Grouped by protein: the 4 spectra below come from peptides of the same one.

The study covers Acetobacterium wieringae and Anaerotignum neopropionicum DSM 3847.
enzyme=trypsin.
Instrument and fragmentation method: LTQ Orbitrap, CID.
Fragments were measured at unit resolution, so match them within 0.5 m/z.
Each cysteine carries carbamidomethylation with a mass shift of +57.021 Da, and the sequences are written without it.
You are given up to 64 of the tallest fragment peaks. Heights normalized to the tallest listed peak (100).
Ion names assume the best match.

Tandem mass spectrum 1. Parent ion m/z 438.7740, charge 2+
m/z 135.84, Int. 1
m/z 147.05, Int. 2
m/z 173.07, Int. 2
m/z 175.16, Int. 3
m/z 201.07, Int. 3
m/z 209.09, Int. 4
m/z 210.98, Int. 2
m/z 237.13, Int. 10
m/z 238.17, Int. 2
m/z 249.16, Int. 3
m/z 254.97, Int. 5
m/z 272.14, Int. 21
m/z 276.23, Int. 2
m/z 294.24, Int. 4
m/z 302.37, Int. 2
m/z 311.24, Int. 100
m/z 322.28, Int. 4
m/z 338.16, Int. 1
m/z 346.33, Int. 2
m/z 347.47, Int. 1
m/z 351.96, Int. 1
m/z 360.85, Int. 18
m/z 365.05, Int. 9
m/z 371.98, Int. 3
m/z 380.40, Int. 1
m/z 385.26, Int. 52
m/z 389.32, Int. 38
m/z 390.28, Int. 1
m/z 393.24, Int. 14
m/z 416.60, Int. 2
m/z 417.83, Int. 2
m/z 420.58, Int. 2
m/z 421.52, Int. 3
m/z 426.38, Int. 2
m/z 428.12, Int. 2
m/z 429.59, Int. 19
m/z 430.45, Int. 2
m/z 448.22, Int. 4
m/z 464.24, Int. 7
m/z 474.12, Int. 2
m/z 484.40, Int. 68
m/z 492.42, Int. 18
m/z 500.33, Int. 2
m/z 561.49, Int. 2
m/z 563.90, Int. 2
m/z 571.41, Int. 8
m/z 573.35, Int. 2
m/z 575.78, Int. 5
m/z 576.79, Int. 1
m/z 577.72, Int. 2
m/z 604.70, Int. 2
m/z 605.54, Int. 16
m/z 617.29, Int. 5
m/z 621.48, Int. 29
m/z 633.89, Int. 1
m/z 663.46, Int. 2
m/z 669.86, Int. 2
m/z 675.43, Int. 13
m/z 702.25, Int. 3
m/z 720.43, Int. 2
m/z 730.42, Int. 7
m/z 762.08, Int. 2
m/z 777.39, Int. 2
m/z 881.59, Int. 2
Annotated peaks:
  175.16 y1
  272.14 y2
  311.24 y5^2
  360.85 y6^2
  385.26 y3
  389.32 y7^2
  393.24 b4
  429.59 p-H2O^2
  484.40 y4
  492.42 b5
  605.54 b6
  621.48 y5
  720.43 y6
Best hit: VGVHVLPR
Assignment confidence: secure, 99%

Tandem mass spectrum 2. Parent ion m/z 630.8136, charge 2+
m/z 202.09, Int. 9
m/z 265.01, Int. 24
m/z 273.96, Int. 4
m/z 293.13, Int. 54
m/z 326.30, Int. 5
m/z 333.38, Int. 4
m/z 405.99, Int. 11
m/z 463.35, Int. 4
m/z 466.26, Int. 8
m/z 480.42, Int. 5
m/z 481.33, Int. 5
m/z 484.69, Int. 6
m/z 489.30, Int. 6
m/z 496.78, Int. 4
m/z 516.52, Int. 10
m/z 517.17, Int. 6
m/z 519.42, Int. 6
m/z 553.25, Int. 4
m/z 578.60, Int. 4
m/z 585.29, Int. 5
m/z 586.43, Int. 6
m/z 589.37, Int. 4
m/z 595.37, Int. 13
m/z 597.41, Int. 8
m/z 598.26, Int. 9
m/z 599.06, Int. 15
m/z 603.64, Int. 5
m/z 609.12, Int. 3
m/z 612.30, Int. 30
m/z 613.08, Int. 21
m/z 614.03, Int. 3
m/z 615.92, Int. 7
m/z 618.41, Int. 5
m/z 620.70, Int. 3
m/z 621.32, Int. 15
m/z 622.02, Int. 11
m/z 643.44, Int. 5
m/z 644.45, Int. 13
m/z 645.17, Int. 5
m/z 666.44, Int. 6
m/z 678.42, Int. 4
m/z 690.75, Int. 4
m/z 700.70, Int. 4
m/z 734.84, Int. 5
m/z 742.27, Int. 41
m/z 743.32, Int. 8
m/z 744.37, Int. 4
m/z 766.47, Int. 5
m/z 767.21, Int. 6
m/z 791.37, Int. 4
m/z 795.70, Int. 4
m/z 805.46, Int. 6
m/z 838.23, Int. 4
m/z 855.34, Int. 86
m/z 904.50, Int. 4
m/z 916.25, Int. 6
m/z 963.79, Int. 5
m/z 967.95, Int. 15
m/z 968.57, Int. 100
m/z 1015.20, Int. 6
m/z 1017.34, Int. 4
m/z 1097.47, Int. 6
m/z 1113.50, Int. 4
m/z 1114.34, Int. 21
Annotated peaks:
  265.01 a2
  293.13 b2
  405.99 b3
  466.26 y4
  519.42 b4
  595.37 y5
  622.02 p-H2O^2
  666.44 b5
  742.27 y6
  743.32 y6+i
  855.34 y7
  968.57 y8
  1097.47 y9
  1114.34 b9
Best hit: YEILM[Oxidation]EGYVK
Assignment confidence: secure, 99%

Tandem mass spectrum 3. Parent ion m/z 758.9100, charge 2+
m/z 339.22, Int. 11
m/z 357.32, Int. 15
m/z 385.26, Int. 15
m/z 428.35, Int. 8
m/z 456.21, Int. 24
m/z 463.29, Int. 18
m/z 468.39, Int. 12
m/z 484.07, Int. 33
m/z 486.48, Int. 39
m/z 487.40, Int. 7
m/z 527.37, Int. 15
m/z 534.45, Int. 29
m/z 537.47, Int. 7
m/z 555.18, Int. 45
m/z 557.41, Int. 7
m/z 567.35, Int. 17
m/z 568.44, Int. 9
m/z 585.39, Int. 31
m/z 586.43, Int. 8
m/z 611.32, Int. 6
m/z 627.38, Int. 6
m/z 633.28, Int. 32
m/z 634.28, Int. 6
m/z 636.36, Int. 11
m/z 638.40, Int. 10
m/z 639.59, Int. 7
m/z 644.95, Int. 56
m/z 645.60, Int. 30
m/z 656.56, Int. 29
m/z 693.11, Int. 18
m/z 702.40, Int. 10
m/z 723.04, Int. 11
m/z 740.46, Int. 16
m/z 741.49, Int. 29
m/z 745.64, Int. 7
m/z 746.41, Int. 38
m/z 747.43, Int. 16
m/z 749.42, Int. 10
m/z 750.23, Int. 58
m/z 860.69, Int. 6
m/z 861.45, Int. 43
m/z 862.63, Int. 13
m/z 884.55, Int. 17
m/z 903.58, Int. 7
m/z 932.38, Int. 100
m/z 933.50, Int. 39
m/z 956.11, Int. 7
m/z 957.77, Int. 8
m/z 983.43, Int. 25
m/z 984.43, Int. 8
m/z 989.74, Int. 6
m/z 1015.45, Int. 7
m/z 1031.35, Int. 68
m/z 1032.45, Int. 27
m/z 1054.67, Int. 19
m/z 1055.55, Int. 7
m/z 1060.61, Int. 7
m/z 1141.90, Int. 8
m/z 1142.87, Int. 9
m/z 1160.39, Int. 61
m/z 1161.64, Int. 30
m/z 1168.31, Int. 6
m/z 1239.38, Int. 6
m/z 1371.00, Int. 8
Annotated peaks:
  339.22 b3-H2O
  357.32 b3
  463.29 y4
  468.39 b4-H2O
  486.48 b4
  487.40 b4+i
  534.45 y5
  557.41 a5
  567.35 b5-H2O
  585.39 b5
  586.43 b5+i
  633.28 y6
  634.28 y6+i
  638.40 b6-H2O
  644.95 y12^2
  656.56 b6
  702.40 y13^2
  746.41 y7
  747.43 y7+i
  750.23 p-H2O^2
  861.45 y8
  862.63 y8+i
  884.55 b8
  932.38 y9
  933.50 y9+i
  983.43 b9
  984.43 b9+i
  1031.35 y10
  1032.45 y10+i
  1054.67 b10
  1055.55 b10+i
  1160.39 y11
Best hit: LDKEVADIVANAMK
Assignment confidence: secure, 99%

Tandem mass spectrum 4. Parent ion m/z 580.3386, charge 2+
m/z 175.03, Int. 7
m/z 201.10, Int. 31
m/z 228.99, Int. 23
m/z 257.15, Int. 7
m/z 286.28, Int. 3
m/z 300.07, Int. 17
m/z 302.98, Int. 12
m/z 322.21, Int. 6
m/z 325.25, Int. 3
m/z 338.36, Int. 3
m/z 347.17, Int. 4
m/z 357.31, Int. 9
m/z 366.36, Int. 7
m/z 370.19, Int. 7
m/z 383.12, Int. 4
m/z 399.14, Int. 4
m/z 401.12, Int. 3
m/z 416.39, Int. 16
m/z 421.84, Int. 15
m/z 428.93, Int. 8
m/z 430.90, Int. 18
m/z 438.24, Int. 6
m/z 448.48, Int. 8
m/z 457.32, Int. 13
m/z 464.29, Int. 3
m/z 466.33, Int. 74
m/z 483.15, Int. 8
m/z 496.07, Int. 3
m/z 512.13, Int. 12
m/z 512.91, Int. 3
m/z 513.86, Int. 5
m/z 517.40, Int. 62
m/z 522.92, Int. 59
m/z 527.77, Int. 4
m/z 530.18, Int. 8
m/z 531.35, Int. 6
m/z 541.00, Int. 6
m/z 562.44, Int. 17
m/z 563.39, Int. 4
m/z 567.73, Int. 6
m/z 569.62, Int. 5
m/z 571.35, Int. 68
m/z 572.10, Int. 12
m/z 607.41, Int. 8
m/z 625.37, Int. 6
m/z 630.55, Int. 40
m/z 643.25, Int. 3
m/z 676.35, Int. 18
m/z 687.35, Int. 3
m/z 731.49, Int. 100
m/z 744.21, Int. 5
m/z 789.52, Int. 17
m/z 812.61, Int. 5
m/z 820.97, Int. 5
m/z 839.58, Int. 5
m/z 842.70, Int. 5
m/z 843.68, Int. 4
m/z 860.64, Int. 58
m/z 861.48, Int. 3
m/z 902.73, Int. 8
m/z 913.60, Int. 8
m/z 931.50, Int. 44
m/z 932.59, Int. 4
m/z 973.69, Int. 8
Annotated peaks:
  175.03 y1
  201.10 a2
  228.99 b2
  300.07 b3
  302.98 y2
  357.31 y6-H2O^2
  366.36 y6^2
  399.14 y3-NH3
  401.12 a4
  416.39 y3
  421.84 y7-H2O^2
  428.93 b4
  430.90 y7^2
  457.32 y8-H2O^2
  466.33 y8^2
  512.13 b5-H2O
  517.40 y4
  522.92 y9^2
  530.18 b5
  571.35 p-H2O^2
  572.10 p-NH3^2
  625.37 b6-H2O
  630.55 y5
  643.25 b6
  731.49 y6
  744.21 b7
  860.64 y7
  861.48 y7+i
  913.60 y8-H2O
  931.50 y8
  932.59 y8+i
Best hit: DLAETITLKR
Assignment confidence: secure, 99%

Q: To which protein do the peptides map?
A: Glutamine synthetase (glnA_1, A0A136WDX0, Anaerotignum neopropionicum).

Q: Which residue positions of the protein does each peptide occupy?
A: LDKEVADIVANAMK (41-54), VGVHVLPR (419-426), YEILMEGYVK (561-570), DLAETITLKR (597-606).

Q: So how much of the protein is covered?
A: Covered: 42 of 698 residues = 6%.